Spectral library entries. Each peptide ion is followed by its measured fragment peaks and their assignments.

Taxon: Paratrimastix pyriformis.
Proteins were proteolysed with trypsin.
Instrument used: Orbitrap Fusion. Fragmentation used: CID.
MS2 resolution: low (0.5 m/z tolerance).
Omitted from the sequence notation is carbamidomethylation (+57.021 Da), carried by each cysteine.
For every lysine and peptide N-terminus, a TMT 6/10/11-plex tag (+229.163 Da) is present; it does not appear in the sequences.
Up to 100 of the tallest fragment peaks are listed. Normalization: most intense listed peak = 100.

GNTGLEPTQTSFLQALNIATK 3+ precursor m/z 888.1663
313.30 = 2
376.29 = 8 "y1"
377.24 = 1 "y1 isotope"
441.35 = 3
477.30 = 15 "y2"
478.33 = 3 "y2 isotope"
512.33 = 2
530.32 = 5 "y3-H2O"
531.30 = 1 "y3-H2O isotope"
548.35 = 22 "y3"
549.44 = 6 "y3 isotope"
606.00 = 1
615.03 = 4 "b10++"
640.76 = 6
643.29 = 2
644.32 = 2
649.53 = 3 "b11-H2O++"
661.42 = 6 "y4"
662.64 = 2
672.34 = 4 "b5"
673.46 = 1 "b5 isotope"
714.20 = 2
723.13 = 9 "b12-H2O++"
732.01 = 1
757.45 = 2
758.50 = 3 "y5-NH3"
775.47 = 13 "y5"
776.70 = 5
788.74 = 5
801.40 = 21 "b6"
802.60 = 8
843.60 = 1
852.83 = 3
867.84 = 1
870.50 = 4
871.46 = 3
872.66 = 2
876.65 = 25
879.21 = 1
903.46 = 2
904.68 = 1
931.81 = 2
935.93 = 2
942.53 = 1
944.89 = 12 "b16++"
959.62 = 4 "y7"
960.69 = 2 "y7 isotope"
974.47 = 1
993.25 = 1
999.49 = 1
1001.92 = 4
1049.75 = 3
1058.60 = 100
1070.76 = 1
1085.53 = 6
1087.64 = 3 "y8"
1088.66 = 2 "y8 isotope"
1094.16 = 26
1127.53 = 4 "b9"
1128.81 = 2
1135.77 = 5
1144.63 = 12
1201.77 = 2
1228.70 = 2 "b10"
1229.75 = 1 "b10 isotope"
1315.75 = 2
1316.77 = 1
1386.82 = 1
1462.86 = 2
1463.86 = 2
1575.91 = 2 "b13"
1576.92 = 2 "b13 isotope"
Estimated confidence: very high, 99%

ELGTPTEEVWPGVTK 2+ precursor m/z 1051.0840
331.28 = 3 "a1"
359.28 = 17 "b1"
376.36 = 10 "y1"
444.41 = 4 "a2"
472.32 = 8 "b2"
473.39 = 5
477.37 = 15 "y2"
478.54 = 7 "y2 isotope"
529.34 = 14 "b3"
530.39 = 5 "b3 isotope"
576.45 = 4 "y3"
586.17 = 7
587.20 = 3
602.32 = 14 "a4"
603.37 = 4
613.13 = 3
630.34 = 27 "b4"
631.33 = 12 "b4 isotope"
633.41 = 10 "y4"
634.39 = 5 "y4 isotope"
712.54 = 3 "y5-H2O"
729.60 = 3
730.38 = 100 "y5"
731.40 = 50 "y5 isotope"
732.26 = 5
745.36 = 3
800.05 = 5
800.96 = 3
822.43 = 3
827.15 = 3
829.32 = 4
899.73 = 3
916.69 = 35 "y6"
917.62 = 25 "y6 isotope"
938.30 = 4
952.59 = 2
957.42 = 9 "b7"
958.17 = 7
970.48 = 5
972.67 = 4
978.19 = 4
987.40 = 6
993.24 = 3
996.94 = 3
997.97 = 6
1002.71 = 3
1007.61 = 4
1013.08 = 3
1015.57 = 12 "y7"
1016.46 = 6 "y7 isotope"
1017.86 = 3
1020.63 = 4
1024.78 = 4
1026.42 = 4
1029.49 = 22
1030.28 = 3
1033.70 = 5
1042.51 = 29
1086.59 = 13 "b8"
1087.56 = 14
1144.81 = 8 "y8"
1145.64 = 7 "y8 isotope"
1167.75 = 3 "b9-H2O"
1168.86 = 5
1185.79 = 35 "b9"
1186.71 = 36
1187.52 = 8
1189.64 = 3
1208.30 = 3
1273.70 = 4 "y9"
1274.93 = 6
1327.85 = 6
1328.71 = 5
1343.68 = 5
1345.03 = 8
1354.91 = 5
1371.79 = 36 "b10"
1372.91 = 68
1374.07 = 8
1374.81 = 5 "y10"
1375.86 = 3 "y10 isotope"
1454.95 = 3 "y11-NH3"
1471.97 = 34 "y11"
1472.89 = 50
1474.05 = 12
1525.64 = 3 "b12"
1574.09 = 6
1624.73 = 4 "b13"
1625.91 = 11
1629.83 = 3 "y13"
1630.93 = 10
1725.80 = 3
1727.11 = 6
1743.04 = 3 "y14"
1744.10 = 9
1944.22 = 5
1945.34 = 9
1946.27 = 7
1948.02 = 4
1949.45 = 3
Estimated confidence: very high, 99%

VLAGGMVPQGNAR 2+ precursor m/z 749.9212
229.09 = 2
230.22 = 24
301.24 = 22 "a1"
328.32 = 6
329.26 = 45 "b1"
330.12 = 2
376.31 = 2
393.35 = 2
397.09 = 3
398.44 = 2
400.25 = 2 "y4-NH3"
414.36 = 5 "a2"
417.21 = 3 "y4"
441.23 = 2
442.27 = 48 "b2"
443.20 = 2 "b2 isotope"
451.05 = 4
468.10 = 4
485.33 = 5 "a3"
486.24 = 3
493.34 = 3
504.19 = 2
513.36 = 43 "b3"
521.28 = 10
522.48 = 2
528.26 = 2
545.19 = 2
546.17 = 2
565.10 = 3
570.30 = 18 "b4"
582.16 = 6
591.13 = 6
598.52 = 2
599.29 = 2 "a5"
607.14 = 2
608.21 = 8
609.69 = 2
618.23 = 2
624.38 = 2
625.29 = 14 "y6-NH3"
627.32 = 23 "b5"
641.54 = 2
642.36 = 68 "y6"
643.89 = 2
686.37 = 1
687.50 = 2
694.89 = 1
697.14 = 3
705.08 = 1
709.98 = 2
714.30 = 3
717.93 = 10
718.91 = 3
719.66 = 2
723.35 = 2
725.12 = 2
727.74 = 2
728.77 = 8
730.36 = 7
731.43 = 2
732.37 = 26
733.40 = 6
734.64 = 2
737.63 = 4
741.10 = 47 "precursor-H2O++"
758.40 = 39 "b6"
796.51 = 2
829.36 = 6
838.74 = 2
849.51 = 1
856.44 = 2
857.53 = 100 "b7"
872.44 = 10 "y8"
900.51 = 4
901.42 = 2
923.64 = 2
929.46 = 20 "y9"
969.39 = 2
986.42 = 79 "y10"
987.40 = 11 "y10 isotope"
988.93 = 2
1036.90 = 1
1045.38 = 4
1047.07 = 2
1057.49 = 67 "y11"
1058.59 = 6 "y11 isotope"
1059.63 = 2
1082.69 = 7 "b9"
1123.07 = 2
1170.62 = 98 "y12"
1171.85 = 6
1172.54 = 2
1253.71 = 3 "b11"
1269.73 = 13
1324.82 = 6 "b12"
1340.72 = 17
1341.74 = 21
1342.74 = 19
1343.81 = 19
1344.83 = 10
Estimated confidence: very high, 99%

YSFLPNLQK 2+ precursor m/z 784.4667
230.19 = 5
365.25 = 5 "a1"
376.29 = 11 "y1"
393.22 = 10 "b1"
450.29 = 1
452.19 = 1
480.22 = 10 "b2"
486.33 = 1
487.28 = 2
504.32 = 9 "y2"
597.14 = 2
599.22 = 7 "a3"
609.34 = 5 "b3-H2O"
617.30 = 6 "y3"
627.26 = 31 "b3"
628.29 = 2 "b3 isotope"
673.28 = 2
705.80 = 1
706.79 = 2
712.40 = 9 "a4"
731.46 = 4 "y4"
736.53 = 2
739.22 = 1
740.34 = 72 "b4"
741.63 = 6
742.97 = 1
752.67 = 2
753.77 = 1
761.78 = 3
762.73 = 1
766.60 = 2
768.57 = 1
769.46 = 1
775.64 = 23 "precursor-H2O++"
810.38 = 2
811.39 = 3 "y5-NH3"
827.32 = 2
828.54 = 100 "y5"
837.30 = 1
941.68 = 16 "y6"
943.20 = 1
951.78 = 6 "b6"
1036.61 = 2
1064.68 = 8 "b7"
1088.70 = 10 "y7"
1089.51 = 1 "y7 isotope"
1175.78 = 21 "y8"
1176.98 = 2 "y8 isotope"
1192.73 = 8 "b8"
1193.67 = 2 "b8 isotope"
1210.65 = 2
1338.82 = 7
1394.91 = 1
1395.88 = 2
1409.90 = 4
1410.91 = 4
1411.86 = 12
1412.86 = 16
1413.95 = 9
Estimated confidence: very high, 99%

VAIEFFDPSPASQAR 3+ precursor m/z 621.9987
184.98 = 4
246.23 = 2 "y2"
263.18 = 13
267.09 = 1
300.12 = 4
306.25 = 2
315.22 = 24 "y6++"
315.84 = 2
329.54 = 1
349.79 = 3 "y7-H2O++"
358.70 = 2 "y7++"
372.46 = 2
374.23 = 2 "y3"
376.27 = 3
377.09 = 1
384.04 = 1
395.21 = 17 "b5++"
396.02 = 3
398.29 = 16 "y8-H2O++"
399.04 = 1
400.21 = 3 "b2"
407.20 = 94 "y8++"
407.97 = 11
410.23 = 22
411.18 = 2
454.62 = 1
455.69 = 5
459.82 = 1
461.18 = 7 "y4"
464.87 = 35 "y9++"
468.71 = 30
469.70 = 4
489.28 = 1
505.06 = 1
512.37 = 1
513.29 = 15 "b3"
514.23 = 3
521.03 = 2
526.25 = 13 "b7++"
527.17 = 1
528.96 = 1
529.58 = 1
530.27 = 1
532.19 = 4 "y5"
538.24 = 10 "y10++"
539.12 = 13
540.09 = 1
547.45 = 3
573.81 = 1
574.85 = 15 "b8++"
576.81 = 1
590.58 = 3
594.33 = 1
600.86 = 1
601.48 = 1
602.76 = 2
604.42 = 8
606.23 = 3
606.97 = 2
609.16 = 4
610.17 = 11
611.77 = 7 "y11++"
612.63 = 2
613.44 = 2
615.90 = 1
629.24 = 37 "y6"
630.29 = 6 "y6 isotope"
641.19 = 2
642.48 = 47 "b4"
657.93 = 2
659.49 = 1
679.07 = 1
688.27 = 2
700.32 = 1
702.46 = 5 "b11++"
716.33 = 12 "y7"
717.52 = 1 "y7 isotope"
723.31 = 2
726.28 = 7
745.86 = 2
788.30 = 3
789.58 = 67 "b5"
795.36 = 7
796.44 = 2
800.91 = 2
813.52 = 100 "y8"
815.74 = 2
835.89 = 2
845.53 = 7 "b14++"
910.45 = 4 "y9-H2O"
928.59 = 25 "y9"
936.53 = 22 "b6"
937.73 = 5 "b6 isotope"
1050.52 = 3
1051.62 = 68 "b7"
1052.79 = 18 "b7 isotope"
1054.27 = 2
1075.58 = 2
1235.71 = 8 "b9"
1236.90 = 2 "b9 isotope"
Estimated confidence: very high, 99%

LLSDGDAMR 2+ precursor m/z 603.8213
175.07 = 7 "y1"
230.22 = 13
248.27 = 4
289.15 = 3 "y2-NH3"
315.34 = 5 "a1"
336.23 = 3
342.24 = 5
343.24 = 15 "b1"
350.39 = 5
359.28 = 4
360.18 = 6 "y3-NH3"
376.19 = 3
377.18 = 88 "y3"
378.32 = 3 "y3 isotope"
451.31 = 3
456.35 = 11 "b2"
457.27 = 2 "b2 isotope"
473.92 = 3
489.97 = 4
492.06 = 2
503.94 = 2
505.21 = 4
521.30 = 3
525.30 = 2 "b3-H2O"
527.78 = 3
537.10 = 4
543.27 = 5 "b3"
548.32 = 3
549.27 = 79 "y5"
550.93 = 3
552.63 = 3
553.58 = 3
555.31 = 2
561.29 = 4
562.24 = 4
564.30 = 4
566.19 = 2
571.95 = 6
572.81 = 2
576.33 = 4
578.81 = 4
581.04 = 18
582.64 = 5
585.63 = 3
586.46 = 5
588.51 = 3
589.22 = 3
591.14 = 6
592.62 = 2
594.84 = 24 "precursor-H2O++"
595.74 = 3
644.15 = 4
657.71 = 6
658.36 = 88 "b4"
659.42 = 8 "b4 isotope"
664.12 = 2
665.48 = 3
681.27 = 4
692.69 = 8
696.48 = 3
702.54 = 4
703.84 = 4
714.76 = 3
715.57 = 3
716.19 = 3
717.27 = 3
721.94 = 3
722.75 = 3
729.23 = 4
731.98 = 2
732.84 = 3
733.47 = 3
734.83 = 12
736.58 = 3
737.35 = 3
751.17 = 10 "y7"
758.32 = 3
766.77 = 3
768.70 = 3
772.12 = 7
772.99 = 11
774.23 = 4
791.23 = 2
817.74 = 4
819.03 = 2
829.40 = 3
830.44 = 100 "b6"
831.67 = 6
848.39 = 4
864.43 = 24 "y8"
865.68 = 2
901.67 = 16 "b7"
977.47 = 6
1032.54 = 15 "b8"
1033.58 = 2 "b8 isotope"
1048.51 = 11
1049.54 = 15
1050.58 = 7
1051.55 = 11
1052.59 = 5
Estimated confidence: very high, 99%